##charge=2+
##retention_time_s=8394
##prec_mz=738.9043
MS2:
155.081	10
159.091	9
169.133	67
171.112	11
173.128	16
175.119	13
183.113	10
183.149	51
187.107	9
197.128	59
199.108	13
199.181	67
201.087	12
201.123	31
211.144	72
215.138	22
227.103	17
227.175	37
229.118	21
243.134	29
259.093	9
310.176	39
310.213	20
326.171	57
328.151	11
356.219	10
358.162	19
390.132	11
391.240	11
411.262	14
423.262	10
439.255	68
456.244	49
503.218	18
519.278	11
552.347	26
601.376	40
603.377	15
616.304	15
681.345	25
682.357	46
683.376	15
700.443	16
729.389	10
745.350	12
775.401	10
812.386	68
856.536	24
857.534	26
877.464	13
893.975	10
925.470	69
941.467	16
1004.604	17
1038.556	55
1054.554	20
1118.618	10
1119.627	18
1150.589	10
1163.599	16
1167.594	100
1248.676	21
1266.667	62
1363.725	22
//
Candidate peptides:
1. LPVELIMEEIYK, 0.99
Modifications: none | Chemical formula: C69H113N13O20S | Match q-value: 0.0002 | Taxon: Aquifex aeolicus | Neutral mass: 1475.794 Da | Specificity: one end was not made by the enzyme | Order not shown by the fragments: Y11-K12
What each peak is: PV-CO internal (169.13) | a2 (183.15) | PV internal (197.13) | LI-CO internal (199.18) | VE-CO internal (201.12) | b2 (211.14) | EL-CO internal (215.14) | LI internal (227.18) | VE internal (229.12) | EL internal (243.13) | EE internal (259.09) | y2 (310.18) | b3 (310.21) | PVE internal (326.17) | ELI internal (356.22) | MEE internal (390.13) | a4 (411.26) | y3 (423.26) | b4 (439.26) | IMEE internal (503.22) | y5 (681.35) | y11++ (682.36) | PVELIM internal (683.38) | y6 (812.39) | y7 (925.47) | y8 (1038.56) | b9 (1054.55) | y9 (1167.59) | y10 (1266.67) | y11 (1363.73)

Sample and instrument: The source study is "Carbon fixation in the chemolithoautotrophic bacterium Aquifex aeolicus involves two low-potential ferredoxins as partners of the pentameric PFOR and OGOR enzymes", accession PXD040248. Taxonomy: Aquifex aeolicus. Conditions of this sample: strain: VF5; material: cells; medium: SME mineral medium with thiosulfate under H2/CO2; time: late exponential phase; extract: total protein extract (5% SDS), S-Trap digestion. Digestion: trypsin. Recorded with HCD fragmentation (instrument: Q Exactive).